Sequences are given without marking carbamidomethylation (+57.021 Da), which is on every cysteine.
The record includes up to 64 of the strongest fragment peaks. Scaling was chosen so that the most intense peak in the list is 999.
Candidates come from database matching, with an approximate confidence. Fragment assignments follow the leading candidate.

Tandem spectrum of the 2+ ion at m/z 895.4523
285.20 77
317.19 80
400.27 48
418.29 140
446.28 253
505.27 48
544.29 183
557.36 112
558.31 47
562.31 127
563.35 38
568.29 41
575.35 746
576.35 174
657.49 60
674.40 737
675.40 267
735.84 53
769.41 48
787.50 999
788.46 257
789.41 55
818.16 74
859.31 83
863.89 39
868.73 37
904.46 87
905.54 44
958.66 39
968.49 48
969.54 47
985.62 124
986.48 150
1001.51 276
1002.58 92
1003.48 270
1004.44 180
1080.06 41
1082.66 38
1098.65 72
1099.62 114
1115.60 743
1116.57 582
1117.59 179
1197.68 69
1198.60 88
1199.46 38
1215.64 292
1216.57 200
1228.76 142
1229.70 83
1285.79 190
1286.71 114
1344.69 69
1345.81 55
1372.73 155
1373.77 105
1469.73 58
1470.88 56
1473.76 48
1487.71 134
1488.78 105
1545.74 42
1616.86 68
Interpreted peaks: 285.20 b2-H2O | 317.19 y3 | 400.27 b3-H2O | 418.29 b3 | 446.28 y4 | 505.27 b4 | 544.29 b5-H2O | 557.36 y5-H2O | 562.31 b5 | 563.35 b5 M+1 | 575.35 y5 | 576.35 y5 M+1 | 674.40 y6 | 675.40 b6 | 769.41 y7-H2O | 787.50 y7 | 788.46 y7 M+1 | 789.41 b7 | 818.16 y15++ | 904.46 b8 | 905.54 b8 M+1 | 985.62 b9-H2O | 986.48 b9-NH3 | 1001.51 y9 | 1002.58 y9 M+1 | 1003.48 b9 | 1004.44 b9 M+1 | 1099.62 b10-NH3 | 1115.60 y10 | 1197.68 b11-H2O | 1198.60 b11-NH3 | 1199.46 b11-NH3 M+1 | 1215.64 b11 | 1216.57 b11 M+1 | 1228.76 y11 | 1229.70 y11 M+1 | 1285.79 y12 | 1286.71 y12 M+1 | 1344.69 b12 | 1345.81 b12 M+1 | 1372.73 y13 | 1373.77 y13 M+1 | 1469.73 y14-H2O | 1470.88 y14-H2O M+1 | 1473.76 b13 | 1487.71 y14 | 1488.78 y14 M+1 | 1616.86 y15-H2O
Top candidate: [Acetyl]-LFDSGLNDVLVEEAAR
P(correct): 80%

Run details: Species: Trypanosoma cruzi Dm28c. Sample conditions: strain: Dm28c; genotype: wild type. Digest: trypsin. For these measurements the instrument was LTQ Orbitrap XL ETD. Low-resolution MS/MS; allow 0.5 m/z on fragment masses.